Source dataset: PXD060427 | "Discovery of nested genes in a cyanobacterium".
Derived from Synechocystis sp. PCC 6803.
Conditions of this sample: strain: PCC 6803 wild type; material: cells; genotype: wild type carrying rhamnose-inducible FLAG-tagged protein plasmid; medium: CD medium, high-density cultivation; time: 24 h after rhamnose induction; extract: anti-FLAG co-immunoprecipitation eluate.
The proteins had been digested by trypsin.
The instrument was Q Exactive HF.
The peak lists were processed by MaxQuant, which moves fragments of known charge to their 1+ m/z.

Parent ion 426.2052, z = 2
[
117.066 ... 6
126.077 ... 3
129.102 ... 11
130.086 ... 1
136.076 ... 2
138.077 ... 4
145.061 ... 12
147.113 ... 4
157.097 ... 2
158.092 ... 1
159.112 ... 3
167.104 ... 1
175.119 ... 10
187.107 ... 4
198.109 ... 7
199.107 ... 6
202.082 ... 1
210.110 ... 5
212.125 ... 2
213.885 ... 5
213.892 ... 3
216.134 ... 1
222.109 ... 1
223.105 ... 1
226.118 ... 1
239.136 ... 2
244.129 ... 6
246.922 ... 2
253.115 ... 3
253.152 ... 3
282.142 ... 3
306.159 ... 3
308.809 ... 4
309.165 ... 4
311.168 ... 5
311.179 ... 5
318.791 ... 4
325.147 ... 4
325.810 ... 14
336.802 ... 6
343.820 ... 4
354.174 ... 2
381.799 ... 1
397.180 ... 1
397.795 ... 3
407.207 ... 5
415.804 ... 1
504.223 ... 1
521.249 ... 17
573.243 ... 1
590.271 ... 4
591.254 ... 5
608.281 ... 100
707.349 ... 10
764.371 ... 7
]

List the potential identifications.
* SGVSNTMR (almost certain, 99%)

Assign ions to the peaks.
117.066	a2
129.102	internal GV-CO
145.061	b2
157.097	internal GV
158.092	y1-NH3
159.112	internal VS-CO
175.119	y1
187.107	internal VS
202.082	internal SN
216.134	a3
226.118	b3-H2O
244.129	b3
306.159	y2
407.207	y3
504.223	y4-NH3
521.249	y4
590.271	y5-H2O
591.254	y5-NH3
608.281	y5
707.349	y6
764.371	y7

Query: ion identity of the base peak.
m/z 608.281 is y5: the last 5 residues (SNTMR), charge 1+.